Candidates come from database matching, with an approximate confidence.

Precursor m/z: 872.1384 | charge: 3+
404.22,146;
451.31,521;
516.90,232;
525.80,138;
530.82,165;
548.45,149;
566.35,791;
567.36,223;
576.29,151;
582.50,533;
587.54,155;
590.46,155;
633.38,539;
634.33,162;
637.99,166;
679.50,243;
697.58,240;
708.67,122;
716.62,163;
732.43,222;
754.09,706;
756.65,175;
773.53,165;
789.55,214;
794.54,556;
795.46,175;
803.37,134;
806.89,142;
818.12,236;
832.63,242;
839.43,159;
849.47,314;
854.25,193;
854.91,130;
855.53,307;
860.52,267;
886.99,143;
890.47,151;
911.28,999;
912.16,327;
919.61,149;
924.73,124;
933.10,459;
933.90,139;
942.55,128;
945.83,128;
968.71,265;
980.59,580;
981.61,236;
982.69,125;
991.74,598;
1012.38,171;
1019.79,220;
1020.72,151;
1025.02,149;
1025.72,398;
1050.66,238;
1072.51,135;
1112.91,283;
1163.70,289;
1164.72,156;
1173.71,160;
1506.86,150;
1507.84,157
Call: (tmtpro)-VSVLESMIDDLQWDIDK(tmtpro)
Match probability: 99%
Mods: a TMTpro tag on the N-terminus and a TMTpro tag on K17
Chemical formula: C104[13C]14H190N22[15N]4O37S
Theoretical neutral mass: 2613.3857 Da
Error: +2.9 ppm
Matched intensity: 49%
Bonds covered: 13 of 16
Order taken from the database: S2-V3, L4-E5
Fragment assignments: {"911.28": "b13^2+", "566.35": "y2", "754.09": "b11^2+", "980.59": "y5", "794.54": "y4", "582.50": "b8^2+", "451.31": "y1", "1163.70": "b8", "968.71": "b14^2+", "679.50": "y3", "832.63": "b5", "697.58": "b10^2+", "1050.66": "b7", "981.61": "y5 13C", "818.12": "b12^2+", "567.36": "y2 13C", "795.46": "y4 13C", "1507.84": "b11 13C", "1164.72": "b8 13C", "590.46": "b3", "1506.86": "b11", "919.61": "b6", "1025.02": "b15^2+", "404.22": "b1"}

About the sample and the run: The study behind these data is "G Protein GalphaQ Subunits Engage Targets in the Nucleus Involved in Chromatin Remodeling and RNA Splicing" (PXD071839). The sample under study is from Homo sapiens. Sample details: strain: HEK293A; material: cells; extract: streptavidin pulldown of biotinylated proteins; multiplexed conditions: Galphaq(Q209L)-TurboID, Galphaq(wild type)-TurboID, TurboID-CaaX control. Enzyme used for proteolysis: trypsin. The instrument in this experiment was Orbitrap Fusion; ions were fragmented by CID. Fragment masses are of low resolution, good to about 0.5 m/z.